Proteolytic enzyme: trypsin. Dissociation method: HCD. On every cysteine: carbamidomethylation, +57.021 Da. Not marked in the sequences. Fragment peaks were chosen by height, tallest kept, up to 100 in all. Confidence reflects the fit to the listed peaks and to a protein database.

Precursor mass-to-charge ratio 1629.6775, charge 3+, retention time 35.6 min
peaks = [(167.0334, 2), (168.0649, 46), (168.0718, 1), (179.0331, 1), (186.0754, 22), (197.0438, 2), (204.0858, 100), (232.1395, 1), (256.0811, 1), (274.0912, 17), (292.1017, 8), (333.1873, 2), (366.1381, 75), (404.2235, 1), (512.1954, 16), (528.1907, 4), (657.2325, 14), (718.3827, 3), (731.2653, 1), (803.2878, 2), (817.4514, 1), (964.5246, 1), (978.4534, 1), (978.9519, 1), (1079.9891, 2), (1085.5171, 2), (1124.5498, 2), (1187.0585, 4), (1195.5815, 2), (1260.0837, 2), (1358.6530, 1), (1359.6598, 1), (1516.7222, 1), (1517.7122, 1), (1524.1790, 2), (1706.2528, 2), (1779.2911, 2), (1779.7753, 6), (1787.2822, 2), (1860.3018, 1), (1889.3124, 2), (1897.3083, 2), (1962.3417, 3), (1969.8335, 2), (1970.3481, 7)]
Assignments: 168.0649 oxonium HexNAc-2H2O, 186.0754 oxonium HexNAc-H2O, 204.0858 oxonium HexNAc, 232.1395 y2, 274.0912 oxonium NeuAc-H2O, 292.1017 oxonium NeuAc, 333.1873 y3, 366.1381 oxonium HexHexNAc, 404.2235 y4, 512.1954 oxonium HexHexNAcFuc, 528.1907 oxonium Hex2HexNAc, 657.2325 oxonium HexHexNAcNeuAc, 718.3827 y7, 817.4514 y8, 964.5246 y9, 978.4534 y18²⁺, 978.9519 y18²⁺+i, 1085.5171 Y0²⁺, 1124.5498 y10, 1187.0585 Y1²⁺, 1195.5815 y11, 1260.0837 Y1+Fuc²⁺, 1358.6530 y12, 1359.6598 y12+i, 1516.7222 y14
Possible sequences:
  ITPNNN(HexNAc5Hex6Fuc1NeuAc2)GTYACFVSNLATGR with an M+1 precursor (strong, 90%)
Formula: C196H313N35O106S
Calculated mass: 4884.9899 Da
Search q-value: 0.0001
Neutral mass: 4886.011 Da (M+1 peak)
Order not fixed by the main ion series: I1-T2, P3-N6, G7-T8, S14-L16, G19-R20